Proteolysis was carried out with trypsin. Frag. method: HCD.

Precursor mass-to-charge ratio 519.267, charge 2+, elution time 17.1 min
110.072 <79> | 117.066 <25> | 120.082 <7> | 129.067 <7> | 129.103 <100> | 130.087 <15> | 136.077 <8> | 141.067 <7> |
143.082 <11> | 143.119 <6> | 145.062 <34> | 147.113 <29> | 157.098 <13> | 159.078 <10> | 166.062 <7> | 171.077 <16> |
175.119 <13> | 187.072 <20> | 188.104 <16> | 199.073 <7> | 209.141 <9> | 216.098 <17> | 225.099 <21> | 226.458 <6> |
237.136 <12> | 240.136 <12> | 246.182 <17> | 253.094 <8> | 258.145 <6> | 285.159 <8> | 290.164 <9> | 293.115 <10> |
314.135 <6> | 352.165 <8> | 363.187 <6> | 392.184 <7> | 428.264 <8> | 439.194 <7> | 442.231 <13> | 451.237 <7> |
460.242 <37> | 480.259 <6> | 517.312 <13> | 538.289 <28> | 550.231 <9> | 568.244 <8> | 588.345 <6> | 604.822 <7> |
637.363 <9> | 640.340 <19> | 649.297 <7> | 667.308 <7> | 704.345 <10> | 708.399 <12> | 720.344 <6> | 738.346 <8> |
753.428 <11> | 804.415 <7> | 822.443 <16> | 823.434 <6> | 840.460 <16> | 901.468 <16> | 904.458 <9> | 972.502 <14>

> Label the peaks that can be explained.
y1 147.113, y2 246.182, y4 538.289, y5 637.363, y6 708.399, y7 822.443, b2 216.098, y1-H2O 129.103, y1-NH3 130.087, y7-H2O 804.415, b2-NH3 199.073, a2 188.104, Imm-Y 136.077

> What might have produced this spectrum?
NTNAVYEVK (prob. 0.99)
Likely co-fragmented peptide: SGEGVESVDHVAPSEKPSEK/4 at m/z 517.75, with b2 145.062, y3 363.187, y4 460.242, y8 901.468, y9 972.502